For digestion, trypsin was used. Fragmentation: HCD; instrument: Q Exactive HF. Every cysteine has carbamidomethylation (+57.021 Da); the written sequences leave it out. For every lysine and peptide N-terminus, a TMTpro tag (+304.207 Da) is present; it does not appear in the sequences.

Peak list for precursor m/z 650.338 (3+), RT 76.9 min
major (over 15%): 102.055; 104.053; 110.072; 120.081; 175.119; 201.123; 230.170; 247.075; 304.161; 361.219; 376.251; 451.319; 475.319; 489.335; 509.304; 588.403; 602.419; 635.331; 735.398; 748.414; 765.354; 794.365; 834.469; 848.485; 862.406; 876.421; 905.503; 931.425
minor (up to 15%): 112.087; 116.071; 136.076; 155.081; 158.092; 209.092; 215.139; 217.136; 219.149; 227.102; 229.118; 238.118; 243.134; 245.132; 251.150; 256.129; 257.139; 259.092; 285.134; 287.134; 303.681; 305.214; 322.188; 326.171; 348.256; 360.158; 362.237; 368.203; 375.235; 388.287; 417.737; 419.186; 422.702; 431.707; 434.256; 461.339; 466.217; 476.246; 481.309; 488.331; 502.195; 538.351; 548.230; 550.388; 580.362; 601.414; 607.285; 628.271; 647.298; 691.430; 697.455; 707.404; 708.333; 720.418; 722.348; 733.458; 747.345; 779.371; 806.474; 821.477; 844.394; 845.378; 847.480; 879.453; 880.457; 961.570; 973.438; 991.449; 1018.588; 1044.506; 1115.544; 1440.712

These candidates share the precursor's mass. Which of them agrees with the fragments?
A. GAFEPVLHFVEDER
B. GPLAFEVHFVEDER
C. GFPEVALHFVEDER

Best fit: C
Matched fragment ions of the b and y series: 12 for A, 10 for B and 17 for C.

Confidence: confident, 99%
What each peak is: 102.055 E immonium, 110.072 H immonium, 112.087 R-NH3 immonium, 120.081 F immonium, 158.092 y(1)-NH3, 175.119 y(1), 287.134 y(2)-NH3, 304.161 y(2), 305.214 cleaved tag, 322.188 int. ALH, 326.171 int. PEV, 362.237 b(1), 419.186 y(3), 466.217 y(7)++, 481.309 a(2), 509.304 b(2), 548.230 y(4), 647.298 y(5), 707.404 a(4), 735.398 b(4), 794.365 y(6), 806.474 a(5), 834.469 b(5), 905.503 b(6), 931.425 y(7), 1018.588 b(7), 1044.506 y(8), 1115.544 y(9), 1440.712 y(12)
Another precursor seems to contribute: ESNLMLEEFVK/3 at m/z 649.70, with 451.319 y(1), 550.388 y(2), 635.331 b(3), 697.455 y(3), 748.414 b(4), 879.453 b(5)